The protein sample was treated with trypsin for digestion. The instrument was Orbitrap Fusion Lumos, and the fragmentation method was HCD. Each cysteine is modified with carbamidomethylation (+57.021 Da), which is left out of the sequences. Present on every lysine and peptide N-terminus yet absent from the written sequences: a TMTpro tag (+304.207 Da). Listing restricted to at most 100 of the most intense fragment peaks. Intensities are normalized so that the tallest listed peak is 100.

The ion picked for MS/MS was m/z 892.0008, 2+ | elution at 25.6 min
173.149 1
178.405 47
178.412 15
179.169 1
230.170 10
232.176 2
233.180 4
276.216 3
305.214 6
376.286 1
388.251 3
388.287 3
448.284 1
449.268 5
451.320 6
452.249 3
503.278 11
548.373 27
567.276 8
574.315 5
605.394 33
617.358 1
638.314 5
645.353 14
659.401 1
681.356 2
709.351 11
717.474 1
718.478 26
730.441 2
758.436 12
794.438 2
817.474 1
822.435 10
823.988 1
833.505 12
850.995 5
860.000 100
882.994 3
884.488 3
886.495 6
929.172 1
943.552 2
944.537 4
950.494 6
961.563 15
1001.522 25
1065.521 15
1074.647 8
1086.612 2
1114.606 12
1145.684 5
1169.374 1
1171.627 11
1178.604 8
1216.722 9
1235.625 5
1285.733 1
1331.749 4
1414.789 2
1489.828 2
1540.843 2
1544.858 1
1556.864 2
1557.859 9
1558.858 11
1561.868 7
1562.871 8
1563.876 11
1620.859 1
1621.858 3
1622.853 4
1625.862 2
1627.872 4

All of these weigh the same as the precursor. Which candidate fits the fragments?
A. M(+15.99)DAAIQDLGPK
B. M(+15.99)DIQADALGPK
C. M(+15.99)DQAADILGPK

The answer is M(+15.99)DAAIQDLGPK, option A. A count of matched b and y ions gives 19 for A, 11 for B and 11 for C.

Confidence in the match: almost certain
Labelled peaks:
- 305.21: whole tag
- 451.32: y1
- 452.25: b1
- 503.28: b2-CH4SO
- 548.37: y2
- 567.28: b2
- 574.32: b3-CH4SO
- 605.39: y3
- 638.31: b3
- 645.35: b4-CH4SO
- 681.36: a4
- 709.35: b4
- 718.48: y4
- 758.44: b5-CH4SO
- 794.44: a5
- 822.44: b5
- 833.51: y5
- 860.00: p-CH4SO++
- 882.99: p-H2O++
- 886.50: b6-CH4SO
- 943.55: y6-H2O
- 944.54: y6-NH3
- 950.49: b6
- 961.56: y6
- 1001.52: b7-CH4SO
- 1065.52: b7
- 1074.65: y7
- 1114.61: b8-CH4SO
- 1145.68: y8
- 1171.63: b9-CH4SO
- 1178.60: b8
- 1216.72: y9
- 1235.63: b9
- 1331.75: y10